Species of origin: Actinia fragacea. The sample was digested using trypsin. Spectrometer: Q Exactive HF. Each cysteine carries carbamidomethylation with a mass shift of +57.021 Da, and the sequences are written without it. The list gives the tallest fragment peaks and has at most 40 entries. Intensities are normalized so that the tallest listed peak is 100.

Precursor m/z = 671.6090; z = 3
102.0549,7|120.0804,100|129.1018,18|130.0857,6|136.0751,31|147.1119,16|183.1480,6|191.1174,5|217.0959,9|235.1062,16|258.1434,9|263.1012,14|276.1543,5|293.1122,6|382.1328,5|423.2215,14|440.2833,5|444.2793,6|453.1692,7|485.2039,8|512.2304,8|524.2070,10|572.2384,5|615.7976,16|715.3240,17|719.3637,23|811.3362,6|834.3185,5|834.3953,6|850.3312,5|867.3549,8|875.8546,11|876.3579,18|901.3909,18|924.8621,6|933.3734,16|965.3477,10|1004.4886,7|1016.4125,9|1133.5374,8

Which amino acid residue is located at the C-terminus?
The residue is lysine (K).

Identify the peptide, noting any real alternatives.
FDEGRNDYDGEYEFEK
Match confidence: 0.99

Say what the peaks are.
120.0804: immonium F | 136.0751: immonium Y | 901.3909: y7+ | 129.1018: y1-H2O+ | 876.3579: y14++ iso1 | 715.3240: y5+ | 933.3734: y15++ | 235.1062: a2+ | 147.1119: y1+ | 263.1012: b2+ | 423.2215: y3+ | 875.8546: y14++ | 1016.4125: y8+ | 258.1434: y2-H2O+ | 867.3549: y14-NH3++ | 102.0549: immonium E | 130.0857: y1-NH3+ | 811.3362: y13++ | 293.1122: internal EY | 276.1543: y2+

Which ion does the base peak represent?
m/z 120.0804 = immonium F; the immonium ion of phenylalanine.

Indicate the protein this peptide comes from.
Protein disulfide-isomerase (LOC116295368, A0A6P8I2E5, Actinia tenebrosa), residues 205 to 220.